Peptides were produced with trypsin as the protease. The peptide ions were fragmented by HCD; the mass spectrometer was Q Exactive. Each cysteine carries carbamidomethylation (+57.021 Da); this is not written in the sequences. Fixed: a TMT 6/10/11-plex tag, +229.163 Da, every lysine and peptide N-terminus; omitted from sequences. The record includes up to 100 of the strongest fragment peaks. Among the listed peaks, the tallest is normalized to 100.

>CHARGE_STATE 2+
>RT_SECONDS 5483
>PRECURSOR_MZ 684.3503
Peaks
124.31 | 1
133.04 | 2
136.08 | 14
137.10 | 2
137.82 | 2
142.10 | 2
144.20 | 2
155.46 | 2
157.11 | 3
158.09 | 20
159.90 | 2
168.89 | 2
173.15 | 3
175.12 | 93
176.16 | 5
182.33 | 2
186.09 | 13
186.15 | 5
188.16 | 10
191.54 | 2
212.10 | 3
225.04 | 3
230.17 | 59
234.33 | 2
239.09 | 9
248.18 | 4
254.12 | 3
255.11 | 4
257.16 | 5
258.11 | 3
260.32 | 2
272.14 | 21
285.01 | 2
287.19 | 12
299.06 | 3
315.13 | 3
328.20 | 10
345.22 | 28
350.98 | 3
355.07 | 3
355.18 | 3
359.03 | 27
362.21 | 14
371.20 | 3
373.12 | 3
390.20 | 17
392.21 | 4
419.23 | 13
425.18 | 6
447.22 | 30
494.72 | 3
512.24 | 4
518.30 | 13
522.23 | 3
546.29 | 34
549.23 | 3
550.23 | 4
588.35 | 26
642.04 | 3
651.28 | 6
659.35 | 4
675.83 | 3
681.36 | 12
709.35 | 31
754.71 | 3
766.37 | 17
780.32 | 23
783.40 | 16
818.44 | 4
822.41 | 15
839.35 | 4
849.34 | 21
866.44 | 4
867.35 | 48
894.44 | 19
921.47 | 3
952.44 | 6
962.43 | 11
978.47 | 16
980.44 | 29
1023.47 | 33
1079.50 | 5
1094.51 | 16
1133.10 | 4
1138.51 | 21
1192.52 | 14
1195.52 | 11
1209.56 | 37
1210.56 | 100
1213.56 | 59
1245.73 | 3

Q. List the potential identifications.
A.
1. GCVYGQEAVR (secure)

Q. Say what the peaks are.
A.
133.04: imm(C(cam))
136.08: imm(Y)
157.11: y1-H2O
158.09: y1-NH3
175.12: y1
230.17: intact tag
257.16: y2-NH3
287.19: b1
315.13: internal GQE
328.20: y3-NH3
345.22: y3
419.23: a2
447.22: b2
518.30: a3
546.29: b3
659.35: y6
681.36: a4
709.35: b4
766.37: b5
822.41: y7
866.44: a6
894.44: b6
921.47: y8
1023.47: b7
1094.51: b8